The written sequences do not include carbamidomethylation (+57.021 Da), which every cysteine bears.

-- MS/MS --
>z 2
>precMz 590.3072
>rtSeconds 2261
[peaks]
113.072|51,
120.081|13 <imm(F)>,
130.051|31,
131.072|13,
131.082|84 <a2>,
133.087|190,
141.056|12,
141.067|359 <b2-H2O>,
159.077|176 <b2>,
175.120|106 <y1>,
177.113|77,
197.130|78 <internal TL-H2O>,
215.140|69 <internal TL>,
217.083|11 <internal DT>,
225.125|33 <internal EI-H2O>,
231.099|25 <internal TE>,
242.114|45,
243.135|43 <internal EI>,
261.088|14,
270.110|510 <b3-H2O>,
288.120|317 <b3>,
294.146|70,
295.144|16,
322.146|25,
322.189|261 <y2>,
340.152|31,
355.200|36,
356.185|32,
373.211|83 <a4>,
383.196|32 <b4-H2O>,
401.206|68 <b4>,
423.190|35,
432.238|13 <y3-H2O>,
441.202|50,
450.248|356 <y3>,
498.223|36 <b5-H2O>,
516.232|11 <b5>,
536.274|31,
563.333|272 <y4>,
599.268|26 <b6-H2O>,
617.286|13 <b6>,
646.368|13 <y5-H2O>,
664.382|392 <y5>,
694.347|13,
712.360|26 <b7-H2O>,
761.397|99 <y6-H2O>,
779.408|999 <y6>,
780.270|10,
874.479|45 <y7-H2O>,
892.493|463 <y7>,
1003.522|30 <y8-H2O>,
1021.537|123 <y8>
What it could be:
1) GTEIDTLQFR [near certain]
Formula: C51H82N14O18; Source protein: DNA-directed RNA polymerases I and III subunit RPAC1 (POLR1C, O15160); Position in protein: 132-141; Precursor neutral mass: 1178.600 Da

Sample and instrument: Organism of origin: Homo sapiens. The method of fragmentation was HCD.